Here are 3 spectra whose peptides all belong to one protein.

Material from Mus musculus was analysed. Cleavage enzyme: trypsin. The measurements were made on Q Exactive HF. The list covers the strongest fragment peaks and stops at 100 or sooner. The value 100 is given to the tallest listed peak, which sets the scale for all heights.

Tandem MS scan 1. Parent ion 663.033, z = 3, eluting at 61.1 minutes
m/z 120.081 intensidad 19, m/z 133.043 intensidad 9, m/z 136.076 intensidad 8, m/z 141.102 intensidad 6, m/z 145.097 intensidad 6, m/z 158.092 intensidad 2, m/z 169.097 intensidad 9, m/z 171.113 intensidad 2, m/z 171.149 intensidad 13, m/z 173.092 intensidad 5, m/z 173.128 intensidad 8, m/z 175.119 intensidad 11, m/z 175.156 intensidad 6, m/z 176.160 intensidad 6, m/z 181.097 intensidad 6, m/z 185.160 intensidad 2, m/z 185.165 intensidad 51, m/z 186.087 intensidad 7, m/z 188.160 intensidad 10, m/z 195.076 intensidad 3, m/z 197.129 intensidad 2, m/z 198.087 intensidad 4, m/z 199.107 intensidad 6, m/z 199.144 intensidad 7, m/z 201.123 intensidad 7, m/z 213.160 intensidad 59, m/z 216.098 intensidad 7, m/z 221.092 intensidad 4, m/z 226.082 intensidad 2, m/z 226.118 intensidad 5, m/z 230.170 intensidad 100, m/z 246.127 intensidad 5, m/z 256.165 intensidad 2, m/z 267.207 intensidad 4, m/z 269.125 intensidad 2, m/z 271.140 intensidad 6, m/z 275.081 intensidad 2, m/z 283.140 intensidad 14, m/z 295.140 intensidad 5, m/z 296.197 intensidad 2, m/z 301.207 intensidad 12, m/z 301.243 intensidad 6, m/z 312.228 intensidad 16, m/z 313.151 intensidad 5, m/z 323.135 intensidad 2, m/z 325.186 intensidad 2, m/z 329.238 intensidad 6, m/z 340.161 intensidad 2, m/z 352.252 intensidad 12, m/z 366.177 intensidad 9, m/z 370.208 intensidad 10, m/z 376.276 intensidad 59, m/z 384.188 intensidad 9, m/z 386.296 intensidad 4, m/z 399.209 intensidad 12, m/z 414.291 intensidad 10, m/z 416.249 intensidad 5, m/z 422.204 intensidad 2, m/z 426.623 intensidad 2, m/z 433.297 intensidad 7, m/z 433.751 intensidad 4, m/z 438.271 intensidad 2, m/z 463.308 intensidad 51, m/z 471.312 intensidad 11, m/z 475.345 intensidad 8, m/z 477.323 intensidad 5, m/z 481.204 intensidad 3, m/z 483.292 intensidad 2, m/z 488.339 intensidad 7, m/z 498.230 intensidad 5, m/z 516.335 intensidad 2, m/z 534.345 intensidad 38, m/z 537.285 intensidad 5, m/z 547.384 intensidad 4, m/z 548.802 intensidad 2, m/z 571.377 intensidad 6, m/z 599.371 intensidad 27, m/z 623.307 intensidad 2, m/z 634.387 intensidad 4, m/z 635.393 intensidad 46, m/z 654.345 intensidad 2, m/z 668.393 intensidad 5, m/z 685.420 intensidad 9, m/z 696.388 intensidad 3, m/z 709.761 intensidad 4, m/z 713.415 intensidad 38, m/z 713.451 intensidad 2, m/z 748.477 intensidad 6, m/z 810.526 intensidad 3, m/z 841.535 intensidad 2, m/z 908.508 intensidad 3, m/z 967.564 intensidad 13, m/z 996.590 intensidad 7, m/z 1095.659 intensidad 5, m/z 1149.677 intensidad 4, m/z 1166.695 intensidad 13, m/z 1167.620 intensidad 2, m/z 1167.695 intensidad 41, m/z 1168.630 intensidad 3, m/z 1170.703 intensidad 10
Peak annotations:
m/z 133.043: immonium C(cam)
m/z 185.165: a2
m/z 213.160: b2
m/z 230.170: tag ion
m/z 256.165: internal VVG
m/z 269.125: internal GNP
m/z 271.140: internal VGN
m/z 283.140: internal NPA
m/z 312.228: b3
m/z 340.161: internal GNPA
m/z 370.208: internal VVGN
m/z 376.276: y1
m/z 384.188: internal PANT
m/z 463.308: y2
m/z 498.230: internal PANTN
m/z 516.335: y3-18
m/z 534.345: y3
m/z 635.393: y4
m/z 748.477: y5
m/z 908.508: y6
Potential peptides: {"VIVVGNPANTNC[Carbamidomethyl]LTASK[TMT6plex]": 0.99}

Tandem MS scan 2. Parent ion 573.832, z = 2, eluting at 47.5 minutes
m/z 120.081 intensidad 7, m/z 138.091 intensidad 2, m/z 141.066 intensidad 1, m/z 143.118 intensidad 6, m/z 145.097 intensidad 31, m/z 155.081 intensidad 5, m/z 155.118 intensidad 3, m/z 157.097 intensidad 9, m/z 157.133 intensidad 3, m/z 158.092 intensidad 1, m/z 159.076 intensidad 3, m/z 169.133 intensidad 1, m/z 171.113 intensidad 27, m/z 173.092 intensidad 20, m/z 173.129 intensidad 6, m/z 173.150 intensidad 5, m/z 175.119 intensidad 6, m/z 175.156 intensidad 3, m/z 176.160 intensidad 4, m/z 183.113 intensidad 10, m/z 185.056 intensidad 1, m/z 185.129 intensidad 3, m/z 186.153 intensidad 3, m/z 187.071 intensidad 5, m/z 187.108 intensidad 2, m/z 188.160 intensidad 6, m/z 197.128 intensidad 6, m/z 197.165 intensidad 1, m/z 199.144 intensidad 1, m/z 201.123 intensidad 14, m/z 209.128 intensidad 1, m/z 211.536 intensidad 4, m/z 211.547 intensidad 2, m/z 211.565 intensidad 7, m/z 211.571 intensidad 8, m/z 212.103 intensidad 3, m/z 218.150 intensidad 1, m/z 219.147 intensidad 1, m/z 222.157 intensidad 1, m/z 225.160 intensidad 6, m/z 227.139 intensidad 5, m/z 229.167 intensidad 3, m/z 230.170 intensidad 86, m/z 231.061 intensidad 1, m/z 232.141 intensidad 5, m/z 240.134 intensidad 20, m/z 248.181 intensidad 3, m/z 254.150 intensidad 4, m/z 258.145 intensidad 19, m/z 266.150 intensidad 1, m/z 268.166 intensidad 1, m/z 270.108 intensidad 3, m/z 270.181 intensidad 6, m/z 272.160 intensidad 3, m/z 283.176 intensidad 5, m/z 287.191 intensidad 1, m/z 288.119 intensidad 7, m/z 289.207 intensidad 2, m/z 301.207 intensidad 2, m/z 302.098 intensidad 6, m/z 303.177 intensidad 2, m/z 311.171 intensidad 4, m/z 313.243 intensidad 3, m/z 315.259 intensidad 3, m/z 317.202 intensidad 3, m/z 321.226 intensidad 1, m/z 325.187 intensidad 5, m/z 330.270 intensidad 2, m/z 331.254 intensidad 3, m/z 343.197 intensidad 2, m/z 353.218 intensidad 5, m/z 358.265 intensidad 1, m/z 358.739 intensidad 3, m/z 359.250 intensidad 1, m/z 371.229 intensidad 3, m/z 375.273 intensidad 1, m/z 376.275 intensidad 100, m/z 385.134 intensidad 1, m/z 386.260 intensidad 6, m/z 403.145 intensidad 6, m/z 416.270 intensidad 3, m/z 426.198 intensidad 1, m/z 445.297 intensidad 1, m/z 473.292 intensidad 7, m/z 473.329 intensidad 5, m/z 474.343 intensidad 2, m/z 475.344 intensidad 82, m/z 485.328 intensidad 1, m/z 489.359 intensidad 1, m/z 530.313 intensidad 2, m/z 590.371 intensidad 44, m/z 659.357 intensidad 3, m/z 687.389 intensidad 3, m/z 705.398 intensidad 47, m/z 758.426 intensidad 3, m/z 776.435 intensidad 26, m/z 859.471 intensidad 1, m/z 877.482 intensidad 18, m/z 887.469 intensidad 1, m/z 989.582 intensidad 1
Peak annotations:
m/z 143.118: a2
m/z 145.097: internal TA-28
m/z 155.081: internal TA-18
m/z 157.097: internal GV
m/z 159.076: internal AD-28
m/z 171.113: b2
m/z 173.092: internal TA
m/z 173.129: internal VT-28
m/z 183.113: internal VT-18
m/z 187.071: internal AD
m/z 201.123: internal VT
m/z 230.170: tag ion
m/z 231.061: internal DD
m/z 240.134: internal GVT-18
m/z 254.150: internal VTA-18
m/z 258.145: internal GVT
m/z 270.108: internal TAD-18
m/z 270.181: b3
m/z 272.160: internal VTA
m/z 288.119: internal TAD
m/z 302.098: internal ADD
m/z 353.218: b4-18
m/z 358.265: y1-18
m/z 359.250: y1-17
m/z 371.229: b4
m/z 376.275: y1
m/z 403.145: internal TADD
m/z 475.344: y2
m/z 590.371: y3
m/z 687.389: y4-18
m/z 705.398: y4
m/z 758.426: y5-18
m/z 776.435: y5
m/z 859.471: y6-18
m/z 877.482: y6
Potential peptides: {"LGVTADDVK[TMT6plex]": 0.99}

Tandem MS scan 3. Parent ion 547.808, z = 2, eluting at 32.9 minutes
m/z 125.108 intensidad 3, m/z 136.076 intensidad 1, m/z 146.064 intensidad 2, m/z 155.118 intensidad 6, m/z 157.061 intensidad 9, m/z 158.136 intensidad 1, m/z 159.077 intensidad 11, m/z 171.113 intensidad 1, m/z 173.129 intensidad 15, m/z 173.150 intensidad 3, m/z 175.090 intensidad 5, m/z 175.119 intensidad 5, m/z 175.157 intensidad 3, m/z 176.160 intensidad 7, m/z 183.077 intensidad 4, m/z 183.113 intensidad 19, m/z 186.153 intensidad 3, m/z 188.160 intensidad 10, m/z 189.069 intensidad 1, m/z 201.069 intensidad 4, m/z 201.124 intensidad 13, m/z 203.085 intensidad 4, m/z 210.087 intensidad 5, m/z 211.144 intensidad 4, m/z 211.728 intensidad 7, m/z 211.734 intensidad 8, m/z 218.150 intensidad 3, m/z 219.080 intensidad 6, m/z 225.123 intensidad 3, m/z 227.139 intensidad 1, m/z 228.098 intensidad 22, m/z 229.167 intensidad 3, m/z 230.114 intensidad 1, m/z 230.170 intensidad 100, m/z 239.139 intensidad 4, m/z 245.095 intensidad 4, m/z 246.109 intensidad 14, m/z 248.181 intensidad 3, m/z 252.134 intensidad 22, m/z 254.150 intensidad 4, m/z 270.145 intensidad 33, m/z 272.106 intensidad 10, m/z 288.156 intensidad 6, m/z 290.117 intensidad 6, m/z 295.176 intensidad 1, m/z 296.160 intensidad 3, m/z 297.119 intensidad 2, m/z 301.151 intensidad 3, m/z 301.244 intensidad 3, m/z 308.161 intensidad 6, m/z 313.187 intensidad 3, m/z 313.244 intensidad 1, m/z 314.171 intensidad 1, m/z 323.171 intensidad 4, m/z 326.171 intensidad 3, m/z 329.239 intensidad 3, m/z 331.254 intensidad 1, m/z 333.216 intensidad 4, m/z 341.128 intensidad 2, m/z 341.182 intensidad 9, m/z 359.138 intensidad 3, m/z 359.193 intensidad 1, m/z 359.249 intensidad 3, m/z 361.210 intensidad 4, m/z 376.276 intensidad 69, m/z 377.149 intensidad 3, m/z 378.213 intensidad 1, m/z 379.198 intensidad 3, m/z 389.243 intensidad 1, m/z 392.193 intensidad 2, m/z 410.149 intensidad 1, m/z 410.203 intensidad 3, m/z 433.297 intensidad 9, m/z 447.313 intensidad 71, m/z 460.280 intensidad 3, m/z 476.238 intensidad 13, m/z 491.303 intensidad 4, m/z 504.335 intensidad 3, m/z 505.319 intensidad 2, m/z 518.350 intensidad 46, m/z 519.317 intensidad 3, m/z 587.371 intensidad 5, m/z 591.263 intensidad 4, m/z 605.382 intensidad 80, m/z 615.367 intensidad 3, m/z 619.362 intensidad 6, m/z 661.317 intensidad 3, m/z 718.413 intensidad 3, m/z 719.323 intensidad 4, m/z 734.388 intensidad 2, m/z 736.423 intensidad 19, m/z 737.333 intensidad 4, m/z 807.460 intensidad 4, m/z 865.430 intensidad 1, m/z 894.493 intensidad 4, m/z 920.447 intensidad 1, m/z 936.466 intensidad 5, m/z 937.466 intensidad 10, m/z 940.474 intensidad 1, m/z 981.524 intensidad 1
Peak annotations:
m/z 159.077: internal SA
m/z 173.129: a2
m/z 175.090: internal AM-28
m/z 183.113: b2-18
m/z 201.069: internal MS-18
m/z 201.124: b2
m/z 203.085: internal AM
m/z 219.080: internal MS
m/z 228.098: internal SSA-18
m/z 230.114: internal SAA
m/z 230.170: tag ion
m/z 246.109: internal SSA
m/z 270.145: b3-18
m/z 272.106: internal SAM-18
m/z 288.156: b3
m/z 290.117: internal SAM
m/z 341.182: b4-18
m/z 359.193: b4
m/z 359.249: y1-17
m/z 376.276: y1
m/z 377.149: internal SSAM
m/z 447.313: y2
m/z 518.350: y3
m/z 587.371: y4-18
m/z 605.382: y4
m/z 718.413: y5-18
m/z 736.423: y5
m/z 807.460: y6
m/z 894.493: y7
m/z 981.524: y8
Potential peptides: {"LSSAMSAAK[TMT6plex]": 0.99}

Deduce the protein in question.
Malate dehydrogenase, cytoplasmic (Mdh1, P14152).

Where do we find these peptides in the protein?
VIVVGNPANTNCLTASK (126-142), LGVTADDVK (171-179), LSSAMSAAK (240-248).

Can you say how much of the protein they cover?
35 of its 334 residues (10%).